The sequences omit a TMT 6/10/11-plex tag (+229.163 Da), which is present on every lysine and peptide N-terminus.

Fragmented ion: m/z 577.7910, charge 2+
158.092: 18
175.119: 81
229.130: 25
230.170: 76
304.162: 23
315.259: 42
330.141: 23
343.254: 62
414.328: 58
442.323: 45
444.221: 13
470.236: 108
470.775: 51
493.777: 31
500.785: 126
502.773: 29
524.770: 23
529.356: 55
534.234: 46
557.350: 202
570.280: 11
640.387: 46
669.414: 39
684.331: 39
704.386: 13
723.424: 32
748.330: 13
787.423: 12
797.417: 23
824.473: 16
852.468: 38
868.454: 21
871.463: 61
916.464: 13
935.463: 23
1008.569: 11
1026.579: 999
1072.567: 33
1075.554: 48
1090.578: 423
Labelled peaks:
175.119,y1
304.162,y2
343.254,b1
442.323,b2
557.350,b3
704.386,b4
158.092,y1-NH3
534.234,y4-CH4SO
748.330,y6-CH4SO
640.387,b4-CH4SO
787.423,b5-CH4SO
916.464,b6-CH4SO
315.259,a1
414.328,a2
529.356,a3
230.170,tag ion
Candidate: LVDM(ox)M(ox)ER [99%]
Formula: C44[13C]4H84N11[15N]O16S2; Calculated mass: 1153.5674 Da; Precursor error: +0.0 ppm; Matched intensity: 26%; Measured neutral mass: 1153.567 Da

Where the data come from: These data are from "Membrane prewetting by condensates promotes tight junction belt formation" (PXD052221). The material is from Canis lupus familiaris. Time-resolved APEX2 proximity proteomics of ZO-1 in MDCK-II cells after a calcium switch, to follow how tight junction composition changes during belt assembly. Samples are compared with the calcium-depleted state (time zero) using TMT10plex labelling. Recorded for this sample: strain: MDCK-II. Proteins were cut into peptides with trypsin. Measurements were performed with Orbitrap Fusion Lumos as the instrument.